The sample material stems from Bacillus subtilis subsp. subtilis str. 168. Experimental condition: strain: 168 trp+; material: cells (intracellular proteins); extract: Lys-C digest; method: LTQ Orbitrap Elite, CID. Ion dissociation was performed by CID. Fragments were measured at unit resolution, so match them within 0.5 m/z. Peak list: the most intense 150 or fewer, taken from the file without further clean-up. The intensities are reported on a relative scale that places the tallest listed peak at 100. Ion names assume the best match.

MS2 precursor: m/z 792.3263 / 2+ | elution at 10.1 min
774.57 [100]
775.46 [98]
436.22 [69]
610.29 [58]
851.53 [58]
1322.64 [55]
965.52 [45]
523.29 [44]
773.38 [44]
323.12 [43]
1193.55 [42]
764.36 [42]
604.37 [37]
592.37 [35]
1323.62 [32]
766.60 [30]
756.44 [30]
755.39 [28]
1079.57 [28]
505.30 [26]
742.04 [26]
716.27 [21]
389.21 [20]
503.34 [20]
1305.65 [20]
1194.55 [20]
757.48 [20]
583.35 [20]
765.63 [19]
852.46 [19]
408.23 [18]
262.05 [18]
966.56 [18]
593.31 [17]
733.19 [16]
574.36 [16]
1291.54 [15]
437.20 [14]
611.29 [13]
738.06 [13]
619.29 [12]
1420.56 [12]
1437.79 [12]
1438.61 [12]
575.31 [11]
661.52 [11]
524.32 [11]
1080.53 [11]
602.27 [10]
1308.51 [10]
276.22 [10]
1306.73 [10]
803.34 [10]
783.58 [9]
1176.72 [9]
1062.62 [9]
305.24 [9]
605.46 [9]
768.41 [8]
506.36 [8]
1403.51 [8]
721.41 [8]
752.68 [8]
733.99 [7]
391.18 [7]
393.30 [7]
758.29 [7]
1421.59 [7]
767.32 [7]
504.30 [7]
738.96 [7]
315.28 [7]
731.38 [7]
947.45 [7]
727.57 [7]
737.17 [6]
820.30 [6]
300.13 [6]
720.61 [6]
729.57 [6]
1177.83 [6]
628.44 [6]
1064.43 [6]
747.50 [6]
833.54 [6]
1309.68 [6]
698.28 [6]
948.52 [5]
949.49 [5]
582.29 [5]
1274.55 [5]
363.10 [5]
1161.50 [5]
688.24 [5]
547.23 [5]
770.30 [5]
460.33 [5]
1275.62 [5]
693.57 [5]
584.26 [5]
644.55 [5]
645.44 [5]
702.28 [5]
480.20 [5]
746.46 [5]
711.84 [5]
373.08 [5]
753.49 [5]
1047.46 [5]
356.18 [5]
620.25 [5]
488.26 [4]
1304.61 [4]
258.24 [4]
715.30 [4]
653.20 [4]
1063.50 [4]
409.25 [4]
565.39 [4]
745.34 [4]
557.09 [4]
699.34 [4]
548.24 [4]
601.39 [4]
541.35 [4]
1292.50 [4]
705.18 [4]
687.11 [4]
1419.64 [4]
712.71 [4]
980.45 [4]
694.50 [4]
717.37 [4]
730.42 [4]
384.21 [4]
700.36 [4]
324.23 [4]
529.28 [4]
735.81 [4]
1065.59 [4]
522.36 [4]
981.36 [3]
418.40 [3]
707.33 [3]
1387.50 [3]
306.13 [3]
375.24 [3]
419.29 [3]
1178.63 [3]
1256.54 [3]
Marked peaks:
- y2, 276.22
- y3, 389.21
- y4, 503.34
- y5, 604.37
- y6, 764.36
- y7, 851.53
- y8, 965.52
- y9, 1079.57
- y10, 1193.55
- y11, 1322.64
- y12++, 742.04
- b2, 262.05
- b3, 391.18
- b4, 505.30
- b5, 619.29
- b7, 820.30
- b8, 980.45
- b11, 1308.51
- y2-H2O, 258.24
- y6-H2O, 746.46
- y8-H2O, 947.45
- y11-H2O, 1304.61
- b4-NH3, 488.26
- b5-NH3, 602.27
- b6-H2O, 715.30
- b6-NH3, 716.27
- b7-NH3, 803.34
- b9-NH3, 1064.43
- b11-NH3, 1291.54
- b12-H2O, 1419.64
- b12-NH3, 1420.56
- a3, 363.10
- b6 or y12-H2O++, 733.19
- p-H2O++, 783.58
- y4 M+1, 504.30
- b4 M+1, 506.36
- y5 M+1, 605.46
- b5 M+1, 620.25
- b6-NH3 M+1, 717.37
- y7 M+1, 852.46
- y8 M+1, 966.56
- b9-NH3 M+1, 1065.59
- y9 M+1, 1080.53
- y10 M+1, 1194.55
- b11-NH3 M+1, 1292.50
- b11 M+1, 1309.68
- y11 M+1, 1323.62
- b12-NH3 M+1, 1421.59
Possible peptides:
1) TC(cam)ENNNSC(cam)TNLEK	0.99
Molecular formula: C59H98N20O27S2; Precursor error: +1.8 ppm; Bond coverage: 11 of 12; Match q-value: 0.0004; Species: Bacillus subtilis; Measured neutral mass: 1582.638 Da; Stretches of unproven order: E12-K13